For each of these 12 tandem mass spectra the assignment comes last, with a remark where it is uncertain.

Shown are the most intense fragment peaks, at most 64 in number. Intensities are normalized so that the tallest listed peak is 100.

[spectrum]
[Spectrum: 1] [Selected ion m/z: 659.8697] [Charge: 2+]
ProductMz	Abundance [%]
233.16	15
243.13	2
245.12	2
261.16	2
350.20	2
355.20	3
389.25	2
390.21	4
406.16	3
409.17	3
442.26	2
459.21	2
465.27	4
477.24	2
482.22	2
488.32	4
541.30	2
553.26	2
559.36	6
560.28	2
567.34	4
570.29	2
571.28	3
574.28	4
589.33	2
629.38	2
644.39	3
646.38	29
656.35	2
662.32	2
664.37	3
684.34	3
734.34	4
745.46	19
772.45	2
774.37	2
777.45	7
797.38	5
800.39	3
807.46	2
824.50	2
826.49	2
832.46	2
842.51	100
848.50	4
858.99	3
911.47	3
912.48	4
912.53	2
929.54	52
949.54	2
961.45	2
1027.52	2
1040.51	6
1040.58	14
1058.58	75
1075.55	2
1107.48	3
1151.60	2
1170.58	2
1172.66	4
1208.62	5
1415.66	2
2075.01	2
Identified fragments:
389.25,y3
488.32,y4
559.36,y5
646.38,y6
745.46,y7
842.51,y8
929.54,y9
465.27,y9++
1058.58,y10
261.16,b2
390.21,b3
477.24,b4
574.28,b5
824.50,y8-H2O
912.53,y9-NH3
1040.58,y10-H2O
912.48,b9-H2O
233.16,a2
243.13,IE internal
355.20,PVSA internal
Best hit: FIESPVSAVITR - confident
Theoretical neutral mass: 1317.7293 Da
Protein's organism: Mus musculus
Precursor neutral mass: 1317.725 Da

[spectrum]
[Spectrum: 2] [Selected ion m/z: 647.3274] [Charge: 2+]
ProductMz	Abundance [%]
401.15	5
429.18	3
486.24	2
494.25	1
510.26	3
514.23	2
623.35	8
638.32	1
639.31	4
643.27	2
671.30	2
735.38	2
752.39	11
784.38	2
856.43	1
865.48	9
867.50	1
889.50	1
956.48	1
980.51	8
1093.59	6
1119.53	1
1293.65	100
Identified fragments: -
Best hit: none found
Precursor neutral mass: 1292.640 Da

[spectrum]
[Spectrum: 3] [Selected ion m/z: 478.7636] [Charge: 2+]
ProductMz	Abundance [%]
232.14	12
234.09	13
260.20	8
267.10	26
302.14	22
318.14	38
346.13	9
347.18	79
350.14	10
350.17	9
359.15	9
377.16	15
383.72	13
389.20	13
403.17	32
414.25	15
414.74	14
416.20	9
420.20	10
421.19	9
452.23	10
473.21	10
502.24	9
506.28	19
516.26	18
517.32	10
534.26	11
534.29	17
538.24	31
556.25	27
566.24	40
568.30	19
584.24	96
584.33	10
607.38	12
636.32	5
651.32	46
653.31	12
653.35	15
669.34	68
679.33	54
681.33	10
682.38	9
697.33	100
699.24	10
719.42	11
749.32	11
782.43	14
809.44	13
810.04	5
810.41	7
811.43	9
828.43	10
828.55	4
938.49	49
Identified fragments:
260.20,y2
607.38,y5
267.10,b2
350.14,b3
421.19,b4
584.24,b5
697.33,b6
810.41,b7
403.17,b4-H2O
566.24,b5-H2O
679.33,b6-H2O
556.25,a5
318.14,T[-18.0106]AY internal
Best hit: EHT[-18.0106]AYLIK - fairly confident or E[-18.0106]HTAYLIK - doubtful
Theoretical neutral mass: 955.5127 Da
Protein's organism: Mus musculus
Precursor neutral mass: 955.513 Da

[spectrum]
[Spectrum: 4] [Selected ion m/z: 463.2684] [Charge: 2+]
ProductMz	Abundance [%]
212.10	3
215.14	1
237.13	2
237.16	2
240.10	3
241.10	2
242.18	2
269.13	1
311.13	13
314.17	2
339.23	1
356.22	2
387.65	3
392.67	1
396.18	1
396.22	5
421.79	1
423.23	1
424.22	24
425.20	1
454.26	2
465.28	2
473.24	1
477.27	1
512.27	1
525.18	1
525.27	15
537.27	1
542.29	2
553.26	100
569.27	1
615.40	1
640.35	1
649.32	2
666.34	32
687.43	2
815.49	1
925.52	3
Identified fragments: -
Best hit: unidentified
Precursor neutral mass: 924.522 Da

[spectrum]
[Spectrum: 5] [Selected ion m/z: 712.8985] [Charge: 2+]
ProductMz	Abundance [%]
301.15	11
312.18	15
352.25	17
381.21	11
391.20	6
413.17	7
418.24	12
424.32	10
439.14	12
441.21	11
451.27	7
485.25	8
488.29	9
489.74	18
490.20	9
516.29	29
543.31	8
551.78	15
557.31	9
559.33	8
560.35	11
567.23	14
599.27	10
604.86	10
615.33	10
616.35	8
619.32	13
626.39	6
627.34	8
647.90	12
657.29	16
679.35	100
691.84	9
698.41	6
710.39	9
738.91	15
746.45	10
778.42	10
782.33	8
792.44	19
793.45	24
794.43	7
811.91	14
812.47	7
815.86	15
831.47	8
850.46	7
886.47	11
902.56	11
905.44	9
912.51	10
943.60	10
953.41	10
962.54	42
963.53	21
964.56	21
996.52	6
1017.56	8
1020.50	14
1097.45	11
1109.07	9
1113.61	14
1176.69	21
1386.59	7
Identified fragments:
516.29,y4
679.35,y5
792.44,y6
962.54,y8
1176.69,y10
746.45,b7
Best hit: FTTIGLLYPFPR - fairly confident
Theoretical neutral mass: 1423.7864 Da
Protein's organism: Mus musculus
Precursor neutral mass: 1423.782 Da

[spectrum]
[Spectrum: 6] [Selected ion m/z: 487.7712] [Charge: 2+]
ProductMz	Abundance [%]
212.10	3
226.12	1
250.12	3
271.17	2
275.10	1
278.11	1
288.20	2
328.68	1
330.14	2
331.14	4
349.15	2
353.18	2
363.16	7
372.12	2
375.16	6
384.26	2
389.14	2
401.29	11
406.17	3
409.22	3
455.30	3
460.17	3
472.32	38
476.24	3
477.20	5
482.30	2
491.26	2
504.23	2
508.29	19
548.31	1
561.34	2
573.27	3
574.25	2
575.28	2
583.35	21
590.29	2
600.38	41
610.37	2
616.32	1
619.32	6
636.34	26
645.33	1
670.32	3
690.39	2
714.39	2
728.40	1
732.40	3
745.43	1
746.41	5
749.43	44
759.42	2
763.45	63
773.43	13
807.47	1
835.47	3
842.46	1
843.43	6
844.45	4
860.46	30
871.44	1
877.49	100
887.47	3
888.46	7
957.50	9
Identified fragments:
288.20,y2
401.29,y3
472.32,y4
600.38,y5
763.45,y6
877.49,y7
212.10,b2
375.16,b3
574.25,b5
271.17,y2-NH3
384.26,y3-NH3
455.30,y4-NH3
583.35,y5-NH3
746.41,y6-NH3
860.46,y7-NH3
670.32,b6-NH3
363.16,YQA internal
406.17,NYQ internal
477.20,NYQA internal
Best hit: PNYQALLR - confident
Theoretical neutral mass: 973.5345 Da
Protein's organism: Mus musculus
Precursor neutral mass: 973.528 Da

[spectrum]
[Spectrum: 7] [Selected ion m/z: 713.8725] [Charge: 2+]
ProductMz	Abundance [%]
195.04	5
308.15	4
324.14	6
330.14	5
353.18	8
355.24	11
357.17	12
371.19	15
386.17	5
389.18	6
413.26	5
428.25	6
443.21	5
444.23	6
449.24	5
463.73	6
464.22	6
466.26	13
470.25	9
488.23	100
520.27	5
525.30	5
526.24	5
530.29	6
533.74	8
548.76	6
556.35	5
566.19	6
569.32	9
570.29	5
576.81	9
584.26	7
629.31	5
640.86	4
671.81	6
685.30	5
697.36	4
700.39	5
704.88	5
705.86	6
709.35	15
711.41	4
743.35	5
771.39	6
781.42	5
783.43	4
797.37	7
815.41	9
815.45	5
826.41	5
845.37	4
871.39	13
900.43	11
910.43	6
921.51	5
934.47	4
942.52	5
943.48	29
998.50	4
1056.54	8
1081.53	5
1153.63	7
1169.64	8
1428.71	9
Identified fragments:
488.23,y4
700.39,y6
815.41,y7
943.48,y8
1056.54,y9
1169.64,y10
371.19,b3
570.29,y5-NH3
463.73,y8-NH3++
520.27,y9-NH3++
576.81,y10-NH3++
353.18,b3-H2O
709.35,b6-H2O
921.51,b8-H2O
704.88,precursor-H2O++
Best hit: EQLIQN[+0.9840]LVPEDK - confident
Theoretical neutral mass: 1425.7351 Da
Protein's organism: Mus musculus
Precursor neutral mass: 1425.730 Da

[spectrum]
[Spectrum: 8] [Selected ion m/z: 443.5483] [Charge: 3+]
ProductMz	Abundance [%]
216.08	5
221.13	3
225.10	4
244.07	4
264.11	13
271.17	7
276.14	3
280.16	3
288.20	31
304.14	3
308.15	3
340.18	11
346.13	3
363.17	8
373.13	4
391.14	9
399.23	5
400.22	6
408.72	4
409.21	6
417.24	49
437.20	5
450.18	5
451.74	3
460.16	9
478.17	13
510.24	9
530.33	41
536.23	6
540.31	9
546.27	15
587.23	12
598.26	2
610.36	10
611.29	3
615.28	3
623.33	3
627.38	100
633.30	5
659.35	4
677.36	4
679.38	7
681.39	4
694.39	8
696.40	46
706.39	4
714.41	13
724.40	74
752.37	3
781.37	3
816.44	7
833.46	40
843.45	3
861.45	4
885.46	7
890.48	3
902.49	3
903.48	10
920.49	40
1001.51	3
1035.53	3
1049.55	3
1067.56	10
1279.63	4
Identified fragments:
288.20,y2
530.33,y4
627.38,y5
696.40,y6
833.46,y7
920.49,y8
1067.56,y9
271.17,y2-NH3
399.23,y3-H2O
400.22,y3-NH3
610.36,y5-NH3
679.38,y6-NH3
816.44,y7-NH3
408.72,y7-NH3++
902.49,y8-H2O
451.74,y8-H2O++
1049.55,y9-H2O
244.07,b2-H2O
391.14,b3-H2O
478.17,b4-H2O
225.10,SH internal
280.16,S[-18.0106]PI internal
304.14,HS[-18.0106]P internal
340.18,PIE internal
409.21,S[-18.0106]PIE internal
Best hit: C[+57.0215]TFSHS[-18.0106]PIELR - fairly confident
Theoretical neutral mass: 1327.6343 Da
Precursor neutral mass: 1327.623 Da

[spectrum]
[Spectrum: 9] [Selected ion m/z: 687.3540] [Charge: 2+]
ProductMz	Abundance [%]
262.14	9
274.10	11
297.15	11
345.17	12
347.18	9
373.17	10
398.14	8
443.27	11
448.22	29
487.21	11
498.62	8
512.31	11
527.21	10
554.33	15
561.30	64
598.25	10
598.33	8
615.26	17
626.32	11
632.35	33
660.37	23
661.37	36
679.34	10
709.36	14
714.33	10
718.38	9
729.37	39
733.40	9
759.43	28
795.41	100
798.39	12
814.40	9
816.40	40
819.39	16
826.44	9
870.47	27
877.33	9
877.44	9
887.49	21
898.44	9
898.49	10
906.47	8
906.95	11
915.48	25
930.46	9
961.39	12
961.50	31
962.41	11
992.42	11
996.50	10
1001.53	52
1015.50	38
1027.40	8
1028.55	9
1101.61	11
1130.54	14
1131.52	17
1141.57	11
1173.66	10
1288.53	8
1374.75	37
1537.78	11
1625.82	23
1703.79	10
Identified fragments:
262.14,y2
448.22,y3
561.30,y4
660.37,y5
759.43,y6
887.49,y7
1001.53,y8
274.10,b3
373.17,b4
487.21,b5
615.26,b6
714.33,b7
870.47,y7-NH3
598.25,b6-NH3
345.17,a4
Best hit: SN[+0.9840]AVNQVVLWDK - confident
Theoretical neutral mass: 1372.6987 Da
Protein's organism: Mus musculus
Precursor neutral mass: 1372.693 Da

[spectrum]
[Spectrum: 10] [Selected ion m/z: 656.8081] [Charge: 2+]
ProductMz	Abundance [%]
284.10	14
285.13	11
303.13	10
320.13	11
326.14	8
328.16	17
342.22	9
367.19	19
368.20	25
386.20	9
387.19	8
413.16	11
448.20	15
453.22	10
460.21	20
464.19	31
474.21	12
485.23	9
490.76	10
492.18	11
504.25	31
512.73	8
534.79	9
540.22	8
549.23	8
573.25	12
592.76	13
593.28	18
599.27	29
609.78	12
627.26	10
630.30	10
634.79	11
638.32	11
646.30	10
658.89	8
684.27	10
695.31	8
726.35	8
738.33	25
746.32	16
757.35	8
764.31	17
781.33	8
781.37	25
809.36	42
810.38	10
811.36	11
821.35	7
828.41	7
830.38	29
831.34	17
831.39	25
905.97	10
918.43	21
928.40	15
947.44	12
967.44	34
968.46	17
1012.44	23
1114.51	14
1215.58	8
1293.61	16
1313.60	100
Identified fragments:
367.19,y3
504.25,y4
830.38,y6
967.44,y7
1114.51,y8
1215.58,y9
646.30,b5
809.36,b6
599.27,y9-H2O++
328.16,b3-H2O
928.40,b7-H2O
448.20,FHY internal
464.19,HYY internal
627.26,YYHY internal
Best hit: PTFHYYHYGK - confident
Theoretical neutral mass: 1311.6037 Da
Protein's organism: Mus musculus
Precursor neutral mass: 1311.602 Da

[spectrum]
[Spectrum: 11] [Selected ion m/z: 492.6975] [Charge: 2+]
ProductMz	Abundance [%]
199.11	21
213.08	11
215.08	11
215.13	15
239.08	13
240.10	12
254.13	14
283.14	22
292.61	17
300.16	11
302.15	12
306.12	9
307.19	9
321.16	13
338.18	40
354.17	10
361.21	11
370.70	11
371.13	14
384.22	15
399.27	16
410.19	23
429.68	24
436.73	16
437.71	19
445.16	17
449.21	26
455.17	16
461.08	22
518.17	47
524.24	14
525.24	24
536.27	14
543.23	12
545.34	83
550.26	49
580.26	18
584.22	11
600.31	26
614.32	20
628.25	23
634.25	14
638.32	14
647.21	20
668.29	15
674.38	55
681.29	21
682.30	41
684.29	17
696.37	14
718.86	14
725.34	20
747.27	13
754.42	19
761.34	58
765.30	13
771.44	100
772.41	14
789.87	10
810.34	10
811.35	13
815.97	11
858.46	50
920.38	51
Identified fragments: -
Best hit: no confident match
Precursor neutral mass: 983.380 Da

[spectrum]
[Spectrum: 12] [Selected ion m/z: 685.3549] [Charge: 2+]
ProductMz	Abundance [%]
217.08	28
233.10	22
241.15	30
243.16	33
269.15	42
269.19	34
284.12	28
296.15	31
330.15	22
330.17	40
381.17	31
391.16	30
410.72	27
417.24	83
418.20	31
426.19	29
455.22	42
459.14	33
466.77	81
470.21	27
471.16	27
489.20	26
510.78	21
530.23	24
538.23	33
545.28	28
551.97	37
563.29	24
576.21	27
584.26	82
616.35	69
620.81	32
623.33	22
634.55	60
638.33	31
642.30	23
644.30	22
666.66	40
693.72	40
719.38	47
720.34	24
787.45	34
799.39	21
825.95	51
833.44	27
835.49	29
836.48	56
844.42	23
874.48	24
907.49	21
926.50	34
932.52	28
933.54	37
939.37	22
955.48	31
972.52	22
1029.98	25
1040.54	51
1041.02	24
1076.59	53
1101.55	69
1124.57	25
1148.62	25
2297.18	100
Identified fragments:
417.24,y3
616.35,y5
1101.55,y10
269.15,b2
455.22,b4
584.26,b5
241.15,a2
Best hit: [+26.0157]-LEADEVAAQLER - doubtful
Precursor neutral mass: 1368.695 Da

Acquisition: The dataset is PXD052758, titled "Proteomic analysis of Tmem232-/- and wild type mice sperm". The biological material was derived from Mus musculus. Proteins were cut into peptides with trypsin. Data acquired on timsTOF Pro. Fragments with a clear isotope pattern were recalculated as singly charged ions.